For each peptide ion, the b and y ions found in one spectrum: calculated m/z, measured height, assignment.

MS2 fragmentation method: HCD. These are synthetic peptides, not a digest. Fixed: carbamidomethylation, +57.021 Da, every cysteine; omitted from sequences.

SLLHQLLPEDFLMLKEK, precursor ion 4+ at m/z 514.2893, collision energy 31
147.113 / 56 y1,
201.123 / 95 b2,
259.171 / 11 y4 2+,
276.155 / 97 y2,
290.166 / 12 b5 2+,
324.691 / 70 y5 2+,
346.708 / 48 b6 2+,
381.233 / 35 y6 2+,
404.250 / 143 y3,
417.221 / 283 y10 3+,
451.266 / 66 b4,
454.767 / 43 y7 2+,
512.281 / 55 y8 2+,
517.334 / 175 y4,
576.802 / 57 y9 2+,
579.325 / 304 b5,
580.983 / 59 y14 3+,
618.678 / 46 y15 3+,
625.328 / 999 y10 2+,
648.375 / 326 y5,
681.870 / 42 y11 2+,
692.409 / 743 b6,
761.459 / 182 y6,
802.442 / 14 y13 2+,
805.493 / 121 b7,
908.527 / 115 y7,
1023.554 / 251 y8,
1152.597 / 139 y9,
1249.650 / 34 y10

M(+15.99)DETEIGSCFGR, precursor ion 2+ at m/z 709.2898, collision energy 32
175.119 / 46 y1,
232.140 / 67 y2,
263.070 / 400 b2,
379.209 / 61 y3,
392.112 / 300 b3,
493.160 / 87 b4,
539.240 / 86 y4,
622.202 / 69 b5,
626.271 / 137 y5,
683.293 / 999 y6,
735.287 / 12 b6,
796.377 / 553 y7,
925.420 / 373 y8,
1026.467 / 488 y9,
1155.510 / 166 y10,
1270.537 / 83 y11

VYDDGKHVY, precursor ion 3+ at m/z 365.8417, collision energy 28
182.081 / 502 y1,
263.139 / 70 b2,
273.655 / 5 y4 2+,
281.150 / 194 y2,
302.166 / 291 y5 2+,
359.680 / 195 y6 2+,
378.166 / 23 b3,
408.188 / 235 b7 2+,
417.193 / 476 y7 2+,
418.208 / 327 y3,
493.193 / 16 b4,
498.725 / 999 y8 2+,
546.303 / 32 y4,
603.325 / 205 y5,
678.309 / 6 b6,
718.352 / 363 y6,
815.368 / 182 b7,
833.379 / 465 y7

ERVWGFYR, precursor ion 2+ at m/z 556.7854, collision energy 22
175.119 / 125 y1,
286.151 / 56 b2,
286.153 / 56 b4 2+,
385.219 / 35 b3,
492.264 / 999 y7 2+,
542.272 / 90 y4,
775.389 / 71 b6,
827.420 / 130 y6,
938.452 / 131 b7

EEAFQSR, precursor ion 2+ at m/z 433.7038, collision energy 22
175.119 / 79 y1,
259.092 / 161 b2,
262.151 / 544 y2,
269.143 / 202 y4 2+,
304.661 / 245 y5 2+,
330.130 / 40 b3,
390.210 / 999 y3,
537.278 / 585 y4,
608.315 / 749 y5,
737.358 / 30 y6